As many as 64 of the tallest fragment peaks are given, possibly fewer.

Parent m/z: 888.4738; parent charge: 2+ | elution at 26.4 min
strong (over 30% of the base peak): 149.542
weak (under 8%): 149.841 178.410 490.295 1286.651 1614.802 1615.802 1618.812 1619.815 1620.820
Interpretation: [TMTpro]-GQPVC[Carbamidomethyl]GLSLQAEGR (low)
Identified fragments:
mz,ion
490.295,b2
1286.651,y12

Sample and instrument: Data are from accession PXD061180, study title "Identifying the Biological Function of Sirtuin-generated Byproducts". The biological source of the sample is Homo sapiens. Recorded for this sample: strain: HCT116; material: cell lysate; extract: soluble fraction after 48-58 °C heat gradient; multiplexed treatments: water control, O-acetyl-ADP-ribose, ADP-ribose, nicotinamide, NAD, AMP (1 mM each). The digesting enzyme was trypsin. The mass spectrometer used was Orbitrap Fusion Lumos, with HCD as the fragmentation method.